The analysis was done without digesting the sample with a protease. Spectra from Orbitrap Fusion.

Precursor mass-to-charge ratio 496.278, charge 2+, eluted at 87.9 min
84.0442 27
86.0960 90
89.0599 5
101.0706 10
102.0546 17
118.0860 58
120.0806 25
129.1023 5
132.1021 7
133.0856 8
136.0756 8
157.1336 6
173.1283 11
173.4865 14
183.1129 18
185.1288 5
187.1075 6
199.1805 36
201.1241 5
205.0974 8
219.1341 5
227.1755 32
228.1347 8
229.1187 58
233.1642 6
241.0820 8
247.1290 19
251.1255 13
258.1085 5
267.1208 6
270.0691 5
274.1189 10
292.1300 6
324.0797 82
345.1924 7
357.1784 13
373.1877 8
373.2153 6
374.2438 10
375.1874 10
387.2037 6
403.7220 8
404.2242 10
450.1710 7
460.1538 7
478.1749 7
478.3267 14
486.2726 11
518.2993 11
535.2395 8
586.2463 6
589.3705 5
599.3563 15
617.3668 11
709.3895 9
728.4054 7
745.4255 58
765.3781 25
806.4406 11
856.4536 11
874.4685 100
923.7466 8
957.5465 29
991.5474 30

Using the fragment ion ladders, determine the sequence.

The precursor m/z of 496.278 at charge 2+ translates to a neutral mass of 990.541 Da.

In the y series, reading runs from the C-terminus and begins at water plus a proton (19.018):
y1 118.0860: +99.0682 = V
y2 247.1290: +129.0430 = E
y3 375.1874: +128.0584 = Q
y ion 765.3781: +390.1907 = an unread stretch
What remains between the final y ion and the whole peptide (MH+)? 226.17 = a gap consistent with L/I + L/I

b ions, from the N-terminus, starting at a proton (1.007):
b2 227.1755: +226.1682 = a gap consistent with L/I + L/I
b3 374.2438: +147.0683 = F
b5 518.2993: +144.0555 = a gap consistent with G + S
b6 617.3668: +99.0675 = V
b7 745.4255: +128.0587 = Q
b8 874.4685: +129.0430 = E
Step from the final b ion to the whole peptide (MH+ - H2O): 99.07 = V

Together the steps give (226.1682 Da)F(144.0555 Da)VQEV, with each open stretch written as its mass.

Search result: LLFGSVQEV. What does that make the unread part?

The gap of 226.1682 is LL, calculated 226.168.
The gap of 144.0555 is GS, calculated 144.053.
Total: 990.539 Da calculated, 990.541 Da from the precursor.

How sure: confident, 99%
Explained peaks:
84.04,immonium E-H2O
86.10,immonium L/I
101.07,immonium Q
102.05,immonium E
118.09,y1
120.08,immonium F
187.11,SV internal
199.18,a2
205.10,FG internal
227.18,b2
228.13,VQ internal
229.12,y2-H2O
247.13,y2
258.11,QE internal
274.12,FGS-H2O internal
292.13,FGS internal
357.18,y3-H2O
374.24,b3
375.19,y3
518.30,b5
589.37,a6
599.36,b6-H2O
617.37,b6
728.41,b7-NH3
745.43,b7
765.38,y7
856.45,b8-H2O
874.47,b8
991.55,prec